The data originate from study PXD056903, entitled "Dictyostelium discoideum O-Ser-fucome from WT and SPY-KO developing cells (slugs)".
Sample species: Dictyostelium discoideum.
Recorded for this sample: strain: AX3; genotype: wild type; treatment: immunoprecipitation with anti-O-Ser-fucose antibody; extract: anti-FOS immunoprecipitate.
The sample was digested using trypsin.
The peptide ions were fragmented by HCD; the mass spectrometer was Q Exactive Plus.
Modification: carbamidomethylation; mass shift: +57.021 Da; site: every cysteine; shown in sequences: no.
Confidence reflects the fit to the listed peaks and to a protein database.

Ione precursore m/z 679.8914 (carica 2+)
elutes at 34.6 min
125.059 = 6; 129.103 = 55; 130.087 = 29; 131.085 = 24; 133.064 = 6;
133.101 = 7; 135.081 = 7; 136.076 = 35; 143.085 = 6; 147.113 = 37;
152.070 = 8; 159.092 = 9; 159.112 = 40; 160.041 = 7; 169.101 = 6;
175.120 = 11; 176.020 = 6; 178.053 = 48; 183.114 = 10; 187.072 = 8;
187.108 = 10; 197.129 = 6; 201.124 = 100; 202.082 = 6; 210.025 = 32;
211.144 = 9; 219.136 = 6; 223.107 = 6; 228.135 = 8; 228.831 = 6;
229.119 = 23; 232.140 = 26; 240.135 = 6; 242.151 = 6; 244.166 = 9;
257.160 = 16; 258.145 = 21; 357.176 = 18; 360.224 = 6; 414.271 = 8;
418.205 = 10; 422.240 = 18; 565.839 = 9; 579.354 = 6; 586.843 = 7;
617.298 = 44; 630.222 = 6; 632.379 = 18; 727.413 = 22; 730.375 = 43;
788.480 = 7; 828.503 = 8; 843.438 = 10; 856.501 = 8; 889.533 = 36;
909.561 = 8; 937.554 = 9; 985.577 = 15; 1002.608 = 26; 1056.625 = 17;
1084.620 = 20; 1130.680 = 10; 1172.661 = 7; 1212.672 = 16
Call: DLQLTRPIFQK - firm
Chemical formula: C62H103N17O17
Calculated mass: 1357.7718 Da
Matched intensity: 50%
Cleavages seen: 8 of 10
Species: Dictyostelium discoideum
Observed mass: 1357.768 Da
Peak assignments:
129.103,y1-H2O+
130.087,y1-NH3+
147.113,y1+
201.124,a2+
211.144,PI internal
229.119,b2+
242.151,LQ internal
257.160,y2-H2O+
258.145,y2-NH3+
357.176,b3+
422.240,y3+
565.839,y9++
632.379,y5+
727.413,b6+
788.480,y6+
889.533,y7+
937.554,b8+
985.577,y8-NH3+
1002.608,y8+
1056.625,a9+
1084.620,b9+
1130.680,y9+
1212.672,b10+